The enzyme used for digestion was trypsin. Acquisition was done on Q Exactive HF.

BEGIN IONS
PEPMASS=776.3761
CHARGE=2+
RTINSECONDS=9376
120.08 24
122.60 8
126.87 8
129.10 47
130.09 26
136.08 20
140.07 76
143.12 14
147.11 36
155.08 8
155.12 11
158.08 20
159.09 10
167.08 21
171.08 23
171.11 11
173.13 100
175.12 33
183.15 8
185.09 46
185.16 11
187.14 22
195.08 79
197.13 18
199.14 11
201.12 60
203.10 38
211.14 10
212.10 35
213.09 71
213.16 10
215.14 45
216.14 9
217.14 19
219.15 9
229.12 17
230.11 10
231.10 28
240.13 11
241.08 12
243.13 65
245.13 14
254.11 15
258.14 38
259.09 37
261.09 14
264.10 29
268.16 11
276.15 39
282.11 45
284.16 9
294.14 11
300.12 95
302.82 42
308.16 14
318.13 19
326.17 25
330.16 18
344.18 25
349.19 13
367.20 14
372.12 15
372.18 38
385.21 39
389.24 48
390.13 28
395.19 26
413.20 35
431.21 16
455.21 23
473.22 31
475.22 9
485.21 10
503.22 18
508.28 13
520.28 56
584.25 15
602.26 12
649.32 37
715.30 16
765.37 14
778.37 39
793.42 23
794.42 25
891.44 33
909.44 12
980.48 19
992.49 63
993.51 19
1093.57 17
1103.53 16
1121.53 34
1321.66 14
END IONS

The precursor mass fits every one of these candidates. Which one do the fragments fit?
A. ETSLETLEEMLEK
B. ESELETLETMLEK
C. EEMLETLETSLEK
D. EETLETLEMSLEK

Option A. Matched b and y ions by option: 13 for A, 5 for B, 6 for C and 6 for D.

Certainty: secure
Annotated peaks:
- 129.10: y1-H2O
- 130.09: y1-NH3
- 147.11: y1
- 203.10: a2
- 213.09: b2-H2O
- 231.10: b2
- 258.14: y2-H2O
- 276.15: y2
- 300.12: b3-H2O
- 318.13: b3
- 326.17: int(LET-H2O)
- 330.16: int(SLE)
- 344.18: int(LET)
- 372.12: int(EEM-H2O)
- 372.18: int(LEE)
- 389.24: y3
- 390.13: int(EEM)
- 413.20: b4-H2O
- 431.21: b4
- 473.22: int(ETLE)
- 520.28: y4
- 649.32: y5
- 778.37: y6
- 891.44: y7
- 992.49: y8
- 1103.53: y9-H2O
- 1121.53: y9
- 1321.66: y11